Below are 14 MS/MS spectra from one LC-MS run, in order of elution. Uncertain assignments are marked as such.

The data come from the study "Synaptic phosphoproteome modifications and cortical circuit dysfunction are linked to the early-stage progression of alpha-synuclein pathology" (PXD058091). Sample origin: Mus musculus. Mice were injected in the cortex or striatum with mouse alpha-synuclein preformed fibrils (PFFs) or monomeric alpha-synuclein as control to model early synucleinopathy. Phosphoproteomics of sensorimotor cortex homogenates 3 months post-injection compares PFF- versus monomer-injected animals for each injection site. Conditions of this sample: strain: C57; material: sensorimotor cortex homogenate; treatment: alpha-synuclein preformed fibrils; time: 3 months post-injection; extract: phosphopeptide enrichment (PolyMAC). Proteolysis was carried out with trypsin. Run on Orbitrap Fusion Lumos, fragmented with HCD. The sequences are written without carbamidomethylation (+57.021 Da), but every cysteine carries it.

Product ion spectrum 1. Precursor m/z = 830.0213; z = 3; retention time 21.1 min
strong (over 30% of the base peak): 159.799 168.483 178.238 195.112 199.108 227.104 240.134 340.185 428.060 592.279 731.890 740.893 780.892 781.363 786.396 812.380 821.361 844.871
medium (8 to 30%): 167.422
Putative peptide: no peptide assigned
Precursor neutral mass: 2487.042 Da

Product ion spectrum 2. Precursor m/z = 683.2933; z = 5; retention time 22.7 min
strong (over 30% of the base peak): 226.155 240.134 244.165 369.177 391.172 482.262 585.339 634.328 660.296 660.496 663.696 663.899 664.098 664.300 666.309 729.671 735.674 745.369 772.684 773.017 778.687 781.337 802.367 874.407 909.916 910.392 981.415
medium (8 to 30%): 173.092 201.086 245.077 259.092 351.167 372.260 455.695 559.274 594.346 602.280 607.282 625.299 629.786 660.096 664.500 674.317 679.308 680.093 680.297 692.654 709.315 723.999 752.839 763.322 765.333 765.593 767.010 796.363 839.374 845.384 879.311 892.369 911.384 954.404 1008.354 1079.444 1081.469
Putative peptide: unidentified
Precursor neutral mass: 3411.430 Da

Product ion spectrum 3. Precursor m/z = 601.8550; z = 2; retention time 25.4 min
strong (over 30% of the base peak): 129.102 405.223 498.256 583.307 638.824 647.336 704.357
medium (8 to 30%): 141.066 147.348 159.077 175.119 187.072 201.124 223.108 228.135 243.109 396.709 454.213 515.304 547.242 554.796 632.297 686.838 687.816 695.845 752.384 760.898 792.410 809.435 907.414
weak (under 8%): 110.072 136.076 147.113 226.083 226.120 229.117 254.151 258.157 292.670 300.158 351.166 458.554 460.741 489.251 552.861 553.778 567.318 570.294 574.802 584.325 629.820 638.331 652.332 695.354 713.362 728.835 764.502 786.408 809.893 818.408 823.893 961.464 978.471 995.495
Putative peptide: no peptide assigned
Precursor neutral mass: 1201.695 Da

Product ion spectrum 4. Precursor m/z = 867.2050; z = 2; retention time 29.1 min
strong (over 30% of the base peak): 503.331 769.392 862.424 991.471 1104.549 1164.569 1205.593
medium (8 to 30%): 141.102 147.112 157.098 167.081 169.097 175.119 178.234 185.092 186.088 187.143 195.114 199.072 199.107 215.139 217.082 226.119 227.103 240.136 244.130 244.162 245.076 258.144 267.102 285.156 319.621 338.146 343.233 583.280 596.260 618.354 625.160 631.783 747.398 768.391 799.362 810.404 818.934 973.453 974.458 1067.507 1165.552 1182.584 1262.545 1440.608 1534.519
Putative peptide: no peptide assigned
Precursor neutral mass: 1732.395 Da

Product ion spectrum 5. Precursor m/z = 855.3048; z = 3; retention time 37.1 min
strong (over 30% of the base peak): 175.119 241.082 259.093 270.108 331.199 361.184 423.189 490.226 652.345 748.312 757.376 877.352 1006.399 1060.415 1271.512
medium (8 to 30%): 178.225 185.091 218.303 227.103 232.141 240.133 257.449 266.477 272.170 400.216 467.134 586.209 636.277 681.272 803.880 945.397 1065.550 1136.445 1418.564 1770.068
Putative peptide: no confident match
Precursor neutral mass: 2562.893 Da

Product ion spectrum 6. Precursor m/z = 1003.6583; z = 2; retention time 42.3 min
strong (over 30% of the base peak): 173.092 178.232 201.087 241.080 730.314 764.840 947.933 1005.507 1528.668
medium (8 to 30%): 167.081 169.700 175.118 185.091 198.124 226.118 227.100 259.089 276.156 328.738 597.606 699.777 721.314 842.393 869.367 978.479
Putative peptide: no reliable match
Precursor neutral mass: 2005.302 Da

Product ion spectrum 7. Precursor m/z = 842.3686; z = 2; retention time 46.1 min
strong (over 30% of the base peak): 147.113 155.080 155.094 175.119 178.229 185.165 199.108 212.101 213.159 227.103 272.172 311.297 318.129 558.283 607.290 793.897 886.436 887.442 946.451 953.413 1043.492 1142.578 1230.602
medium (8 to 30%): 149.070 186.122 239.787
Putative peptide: not identified
Precursor neutral mass: 1682.723 Da

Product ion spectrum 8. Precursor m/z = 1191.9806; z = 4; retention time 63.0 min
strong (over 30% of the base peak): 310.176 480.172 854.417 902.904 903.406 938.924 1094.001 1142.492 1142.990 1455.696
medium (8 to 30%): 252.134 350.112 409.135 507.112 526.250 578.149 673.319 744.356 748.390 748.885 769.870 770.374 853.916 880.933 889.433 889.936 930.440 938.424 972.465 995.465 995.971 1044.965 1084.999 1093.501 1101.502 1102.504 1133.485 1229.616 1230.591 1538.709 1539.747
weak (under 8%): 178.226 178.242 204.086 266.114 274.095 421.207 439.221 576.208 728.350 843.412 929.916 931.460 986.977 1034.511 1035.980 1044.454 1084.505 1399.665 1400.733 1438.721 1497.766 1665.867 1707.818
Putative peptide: not identified
Precursor neutral mass: 4763.893 Da

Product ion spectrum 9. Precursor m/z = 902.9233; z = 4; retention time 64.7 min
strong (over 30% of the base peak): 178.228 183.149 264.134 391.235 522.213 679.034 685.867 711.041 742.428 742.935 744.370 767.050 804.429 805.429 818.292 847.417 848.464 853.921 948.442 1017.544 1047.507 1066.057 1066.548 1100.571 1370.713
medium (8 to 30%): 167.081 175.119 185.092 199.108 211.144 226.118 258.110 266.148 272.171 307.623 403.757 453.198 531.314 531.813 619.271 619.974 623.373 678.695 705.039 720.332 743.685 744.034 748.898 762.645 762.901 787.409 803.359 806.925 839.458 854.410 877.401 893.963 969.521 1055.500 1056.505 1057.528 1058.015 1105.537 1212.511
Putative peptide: none found
Precursor neutral mass: 3607.664 Da

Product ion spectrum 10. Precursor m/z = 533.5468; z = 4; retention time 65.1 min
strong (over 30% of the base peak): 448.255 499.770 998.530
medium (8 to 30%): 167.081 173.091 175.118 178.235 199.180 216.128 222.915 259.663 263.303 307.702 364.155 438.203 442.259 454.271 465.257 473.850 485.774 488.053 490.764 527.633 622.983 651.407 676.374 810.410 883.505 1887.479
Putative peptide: LITAIGDVVNHDPAVGDRLR
Certainty: 60%
Not ruled out: n/a
Precursor neutral mass: 2130.158 Da
Labelled peaks: y1+ 175.118, y8+ 883.505, y8++ 442.259, y9+ 998.530, y9++ 499.770, y15++ 810.410, y9-H2O++ 490.764, a2+ 199.180, int(TA) 173.091

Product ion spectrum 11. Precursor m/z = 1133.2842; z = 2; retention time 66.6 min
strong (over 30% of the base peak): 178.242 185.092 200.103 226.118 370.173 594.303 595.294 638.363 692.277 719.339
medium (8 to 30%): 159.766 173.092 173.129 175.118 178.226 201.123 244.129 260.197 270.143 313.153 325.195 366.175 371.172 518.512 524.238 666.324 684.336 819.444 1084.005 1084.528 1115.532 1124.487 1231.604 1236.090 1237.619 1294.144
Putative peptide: no confident match
Precursor neutral mass: 2264.554 Da

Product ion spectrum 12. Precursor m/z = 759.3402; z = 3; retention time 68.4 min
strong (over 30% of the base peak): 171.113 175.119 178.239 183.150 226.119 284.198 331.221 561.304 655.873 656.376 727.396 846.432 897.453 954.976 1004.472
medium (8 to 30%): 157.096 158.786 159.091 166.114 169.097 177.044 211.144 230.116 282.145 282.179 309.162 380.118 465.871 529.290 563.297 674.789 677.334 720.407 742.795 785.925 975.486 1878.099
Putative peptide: no reliable match
Precursor neutral mass: 2274.999 Da

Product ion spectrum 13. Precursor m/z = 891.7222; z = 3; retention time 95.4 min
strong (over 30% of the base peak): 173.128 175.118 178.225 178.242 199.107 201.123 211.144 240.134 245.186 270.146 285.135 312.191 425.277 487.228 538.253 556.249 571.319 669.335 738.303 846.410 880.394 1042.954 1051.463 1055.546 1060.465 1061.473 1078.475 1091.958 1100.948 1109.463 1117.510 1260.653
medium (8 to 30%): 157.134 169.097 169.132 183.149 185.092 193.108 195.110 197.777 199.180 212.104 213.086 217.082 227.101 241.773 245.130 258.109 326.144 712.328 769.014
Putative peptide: no reliable match
Precursor neutral mass: 2672.145 Da

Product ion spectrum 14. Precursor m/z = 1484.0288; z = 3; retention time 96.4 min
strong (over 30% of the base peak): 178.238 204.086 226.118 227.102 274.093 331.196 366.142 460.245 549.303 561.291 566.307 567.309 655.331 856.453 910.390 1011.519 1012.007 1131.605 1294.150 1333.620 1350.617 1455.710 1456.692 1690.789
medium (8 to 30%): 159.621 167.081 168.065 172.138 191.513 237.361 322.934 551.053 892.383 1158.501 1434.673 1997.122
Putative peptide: no confident match
Precursor neutral mass: 4449.065 Da